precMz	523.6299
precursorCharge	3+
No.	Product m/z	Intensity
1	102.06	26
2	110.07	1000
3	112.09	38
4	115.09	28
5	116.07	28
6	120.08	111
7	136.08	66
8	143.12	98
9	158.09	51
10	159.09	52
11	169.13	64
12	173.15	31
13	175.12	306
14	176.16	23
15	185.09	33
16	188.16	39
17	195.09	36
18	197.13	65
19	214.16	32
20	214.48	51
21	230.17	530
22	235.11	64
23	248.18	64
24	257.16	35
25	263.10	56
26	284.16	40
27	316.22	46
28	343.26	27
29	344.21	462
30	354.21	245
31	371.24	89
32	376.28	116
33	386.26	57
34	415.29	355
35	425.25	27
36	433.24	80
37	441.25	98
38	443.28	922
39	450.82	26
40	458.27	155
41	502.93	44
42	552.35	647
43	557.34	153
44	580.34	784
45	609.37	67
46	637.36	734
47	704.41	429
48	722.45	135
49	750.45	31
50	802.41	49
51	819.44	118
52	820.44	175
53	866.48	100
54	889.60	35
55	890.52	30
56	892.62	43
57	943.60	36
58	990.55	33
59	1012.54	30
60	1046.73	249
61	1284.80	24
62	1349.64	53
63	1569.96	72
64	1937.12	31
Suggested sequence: [+229.1629]-NVHGIN[+0.9840]FVSPVR
Est. probability: 0.99
Chemical formula: C68[13C]4H114N19[15N]O19; Explained intensity: 82%; Cleavages seen: 10 of 11; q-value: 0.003; Protein match: Dipeptidyl peptidase 1 (CTSC, P53634); Residues: 239-250; Observed mass: 1567.868 Da
Interpreted peaks:
immonium H: 110.07
immonium R-NH3: 112.09
immonium F: 120.08
y(1)-NH3: 158.09
PV-CO internal: 169.13
y(1): 175.12
SP internal: 185.09
HG internal: 195.09
PV internal: 197.13
whole tag: 230.17
N[+0.9840]F-CO internal: 235.11
y(2)-NH3: 257.16
N[+0.9840]F internal: 263.10
VSP internal: 284.16
a(1): 316.22
b(1): 344.21
y(3)-NH3: 354.21
y(3): 371.24
a(2): 415.29
b(6)^2: 433.24
y(4)-NH3: 441.25
b(2): 443.28
y(4): 458.27
a(3): 552.35
y(5): 557.34
b(3): 580.34
a(4): 609.37
b(4): 637.36
y(6): 704.41
a(5): 722.45
b(5): 750.45
y(7)-NH3: 802.41
y(7): 819.44
b(7): 1012.54

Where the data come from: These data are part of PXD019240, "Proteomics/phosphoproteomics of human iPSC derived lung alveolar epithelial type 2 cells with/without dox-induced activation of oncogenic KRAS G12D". Organism of origin: Homo sapiens. The sample: strain: iPSC line with NKX2-1 GFP and SFTPC tdTomato reporters; material: iPSC-derived alveolar epithelial type 2 cells; genotype: doxycycline-inducible KRAS G12D in AAVS1; extract: whole proteome; tmt mix: doxycycline vs vehicle. The sample was digested using trypsin. Acquisition was done on Q Exactive HF-X. Fragments with a clear isotope pattern were recalculated as singly charged ions.